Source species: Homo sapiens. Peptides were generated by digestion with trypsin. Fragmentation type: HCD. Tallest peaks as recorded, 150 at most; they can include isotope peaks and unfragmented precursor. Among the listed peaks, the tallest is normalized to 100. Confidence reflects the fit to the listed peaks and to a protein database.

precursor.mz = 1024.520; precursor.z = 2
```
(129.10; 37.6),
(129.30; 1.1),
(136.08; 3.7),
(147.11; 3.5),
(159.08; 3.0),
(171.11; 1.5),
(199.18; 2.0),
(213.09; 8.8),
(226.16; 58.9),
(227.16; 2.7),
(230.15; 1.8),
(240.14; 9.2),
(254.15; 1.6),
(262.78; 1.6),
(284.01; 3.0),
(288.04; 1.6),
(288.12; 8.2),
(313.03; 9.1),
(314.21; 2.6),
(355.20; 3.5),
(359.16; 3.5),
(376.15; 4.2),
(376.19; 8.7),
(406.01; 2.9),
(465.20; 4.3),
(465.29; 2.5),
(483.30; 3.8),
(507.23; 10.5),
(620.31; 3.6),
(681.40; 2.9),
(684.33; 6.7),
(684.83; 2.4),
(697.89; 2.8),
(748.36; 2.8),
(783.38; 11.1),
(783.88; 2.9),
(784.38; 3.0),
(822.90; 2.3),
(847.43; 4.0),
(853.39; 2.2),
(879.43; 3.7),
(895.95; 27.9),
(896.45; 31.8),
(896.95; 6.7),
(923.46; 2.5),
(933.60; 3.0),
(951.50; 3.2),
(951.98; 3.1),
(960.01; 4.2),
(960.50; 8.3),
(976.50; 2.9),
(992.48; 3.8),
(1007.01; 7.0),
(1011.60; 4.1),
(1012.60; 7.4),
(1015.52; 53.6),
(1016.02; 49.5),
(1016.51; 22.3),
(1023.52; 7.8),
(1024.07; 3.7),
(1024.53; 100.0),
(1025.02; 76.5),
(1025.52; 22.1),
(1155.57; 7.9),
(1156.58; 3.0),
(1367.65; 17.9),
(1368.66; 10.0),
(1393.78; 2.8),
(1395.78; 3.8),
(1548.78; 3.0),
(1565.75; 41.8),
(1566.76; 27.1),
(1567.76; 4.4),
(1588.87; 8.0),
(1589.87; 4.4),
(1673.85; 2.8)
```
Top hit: EKPKPTPDYLMQLMNDK - confident
Theoretical neutral mass: 2047.0118 Da
Share of listed intensity explained: 84%
Backbone bonds with an ion: 13 of 16
Taxon: Homo sapiens
Measured neutral mass: 2047.025 Da
Peaks accounted for:
mz,ion
147.11,y1 +K
376.19,y3 +ND
507.23,y4 +M
620.31,y5 +L
748.36,y6 +Q
879.43,y7 +M
992.48,y8 +L
1155.57,y9 +Y
1367.65,y11 +PD
684.33,y11^2+
1565.75,y13 +PT
783.38,y13^2+
847.43,y14^2+ +K
895.95,y15^2+ +P
960.01,y16^2+ +K
355.20,b3 +EKP
483.30,b4 +K
681.40,b6 +PT
129.10,y1-18
359.16,y3-17
951.50,y16-17^2+
240.14,b2-18
465.29,b4-18
230.15,a2
1015.52,prec-18^2+
1024.53,prec^2+
213.09,internal PD
226.16,internal KP
136.08,Y immonium
227.16,internal KP isotope
896.45,y15^2+ isotope
896.95,y15^2+ 2nd isotope
1016.02,prec-18^2+ isotope
1016.51,prec-18^2+ 2nd isotope
1025.02,prec^2+ isotope
1025.52,prec^2+ 2nd isotope
1156.58,y9 isotope
1368.66,y11 isotope
1566.76,y13 isotope
1567.76,y13 2nd isotope